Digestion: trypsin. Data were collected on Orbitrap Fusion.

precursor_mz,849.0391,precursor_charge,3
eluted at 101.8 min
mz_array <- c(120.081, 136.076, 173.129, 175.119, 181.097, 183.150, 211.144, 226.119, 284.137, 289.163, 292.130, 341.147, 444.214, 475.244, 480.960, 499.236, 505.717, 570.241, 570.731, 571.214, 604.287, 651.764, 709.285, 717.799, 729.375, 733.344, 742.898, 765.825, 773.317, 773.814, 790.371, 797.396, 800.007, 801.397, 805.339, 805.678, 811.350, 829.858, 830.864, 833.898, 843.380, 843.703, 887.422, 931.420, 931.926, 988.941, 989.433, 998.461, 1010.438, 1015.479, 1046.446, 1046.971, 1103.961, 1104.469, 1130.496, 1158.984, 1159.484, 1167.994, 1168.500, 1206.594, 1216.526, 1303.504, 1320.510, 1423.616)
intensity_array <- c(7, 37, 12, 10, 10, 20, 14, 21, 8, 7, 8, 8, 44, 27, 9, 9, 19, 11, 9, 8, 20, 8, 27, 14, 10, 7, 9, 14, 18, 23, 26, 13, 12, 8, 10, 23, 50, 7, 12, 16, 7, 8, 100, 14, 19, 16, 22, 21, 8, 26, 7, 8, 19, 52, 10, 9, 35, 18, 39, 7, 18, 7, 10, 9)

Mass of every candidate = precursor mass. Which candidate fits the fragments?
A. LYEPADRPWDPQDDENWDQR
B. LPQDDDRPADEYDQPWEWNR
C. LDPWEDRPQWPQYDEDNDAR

LPQDDDRPADEYDQPWEWNR, choice B. Counting the matched b and y ions gives 5 for A, 18 for B and 4 for C.

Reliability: 0.99
Identified fragments:
y1 175.119
y2 289.163
y3 475.244
y4 604.287
y5 790.371
y6 887.422
y6++ 444.214
y7 1015.479
y8 1130.496
y14++ 931.420
y15++ 988.941
y16++ 1046.446
y17++ 1103.961
y18++ 1167.994
y19++ 1216.526
y19+++ 811.350
b2 211.144
b13++ 765.825
b14++ 829.858
y7-NH3 998.461
y7-H2O++ 499.236
y18-H2O++ 1158.984
y18-NH3++ 1159.484
a2 183.150
precursor-NH3+++ 843.380
int(PQ) 226.119
int(PQD) 341.147
imm Y 136.076
y14++ isotope 931.926
y18++ isotope 1168.500